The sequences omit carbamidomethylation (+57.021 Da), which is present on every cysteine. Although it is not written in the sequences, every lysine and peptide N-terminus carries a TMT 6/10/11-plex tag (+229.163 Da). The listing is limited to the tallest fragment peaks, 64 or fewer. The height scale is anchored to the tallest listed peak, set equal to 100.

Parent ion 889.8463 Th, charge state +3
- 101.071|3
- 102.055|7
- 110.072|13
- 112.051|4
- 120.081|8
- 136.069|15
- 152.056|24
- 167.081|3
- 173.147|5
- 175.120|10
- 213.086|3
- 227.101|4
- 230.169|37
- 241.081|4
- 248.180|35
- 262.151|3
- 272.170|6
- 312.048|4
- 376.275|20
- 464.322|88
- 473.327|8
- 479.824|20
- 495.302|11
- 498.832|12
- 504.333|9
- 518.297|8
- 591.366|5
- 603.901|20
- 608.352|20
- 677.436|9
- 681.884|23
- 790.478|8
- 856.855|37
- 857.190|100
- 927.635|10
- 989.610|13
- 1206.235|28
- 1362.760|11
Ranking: {"SKESVPEFPLS[+79.9663]PPKK picked at isotope +1": "high"}
PTMs: phosphorylation on S11; Chemical formula: C109[13C]16H205N22[15N]4O34P; Monoisotopic mass: 2665.5267 Da; Bonds covered: 5 of 14; Species: Homo sapiens; Order taken from the database: S1-V5, P6-E7, P9-S11, P12-K14
Interpreted peaks: 102.055 is immonium E, 120.081 is immonium F, 227.101 is internal PE, 230.169 is cleaved tag, 376.275 is y1, 464.322 is y4^2, 495.302 is b5^2, 498.832 is y5-H3PO4^2, 603.901 is y7-H3PO4^2, 608.352 is b7^2, 677.436 is y8-H3PO4^2, 681.884 is b8^2, 790.478 is y10-H3PO4^2, 856.855 is parent-H3PO4^3, 857.190 is parent-H3PO4^3+i, 927.635 is y4, 1362.760 is b8

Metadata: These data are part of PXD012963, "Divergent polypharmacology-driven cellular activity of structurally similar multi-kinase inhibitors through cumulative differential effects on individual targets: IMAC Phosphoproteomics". Organism(s): Homo sapiens. Experimental condition: strain: NCI-H1155; material: cells; health: lung cancer cell line; dose: 1 µM; time: 3 h; extract: IMAC phosphopeptide enrichment; tmt channels: DMSO vehicle, foretinib, cabozantinib (duplicates each). The proteins had been digested by trypsin. Spectra from Q Exactive.